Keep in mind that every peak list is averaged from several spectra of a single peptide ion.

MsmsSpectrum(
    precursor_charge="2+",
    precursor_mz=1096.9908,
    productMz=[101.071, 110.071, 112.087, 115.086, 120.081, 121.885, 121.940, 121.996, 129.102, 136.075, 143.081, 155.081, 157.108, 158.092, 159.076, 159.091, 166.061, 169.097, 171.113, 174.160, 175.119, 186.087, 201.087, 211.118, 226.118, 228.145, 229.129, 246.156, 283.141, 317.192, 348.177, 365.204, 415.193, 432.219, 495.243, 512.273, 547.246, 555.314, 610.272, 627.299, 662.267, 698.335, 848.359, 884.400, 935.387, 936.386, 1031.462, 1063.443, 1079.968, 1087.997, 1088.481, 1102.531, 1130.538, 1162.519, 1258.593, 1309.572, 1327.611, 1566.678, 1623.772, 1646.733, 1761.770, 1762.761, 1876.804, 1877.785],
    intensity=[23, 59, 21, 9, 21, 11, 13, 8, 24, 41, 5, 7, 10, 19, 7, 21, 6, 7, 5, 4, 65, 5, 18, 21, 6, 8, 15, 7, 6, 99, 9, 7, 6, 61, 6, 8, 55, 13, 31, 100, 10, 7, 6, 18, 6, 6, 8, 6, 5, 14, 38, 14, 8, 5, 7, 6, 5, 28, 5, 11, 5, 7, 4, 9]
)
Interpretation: RAHFDAGEFVQSWDDDAAR [confident, 99%]
Modified residues: none
Theoretical neutral mass: 2191.9671 Da
From protein: Hydrogenase-1 small chain (hyaA, P69739)
Location: 238-256
Residues the ladder does not order: R1-A2, G7-E8
Annotation: y1 175.119 | y2 246.156 | y3 317.192 | y4 432.219 | y5 547.246 | y6 662.267 | y7 848.359 | y8 935.387 | y9 1063.443 | y10 1162.519 | y11 1309.572 | y14 1566.678 | b2 228.145 | b3 365.204 | b4 512.273 | b5 627.299 | b6 698.335 | b8 884.400 | b9 1031.462 | b10 1130.538 | b11 1258.593 | b14 1646.733 | b15 1761.770 | y1-H2O 157.108 | y1-NH3 158.092 | y2-NH3 229.129 | y4-NH3 415.193 | b2-NH3 211.118 | b3-NH3 348.177 | b4-NH3 495.243 | b5-NH3 610.272 | b12-H2O 1327.611 | a10 1102.531 | parent-NH3²⁺ 1088.481 | int(AA-CO) 115.086 | int(AA) 143.081 | imm. Q 101.071 | imm. H 110.071 | imm. R-NH3 112.087 | imm. F 120.081 | imm. W 159.091 | y8 13C 936.386 | b15 13C 1762.761

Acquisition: The sample was taken from Escherichia coli. The fragments were produced by HCD.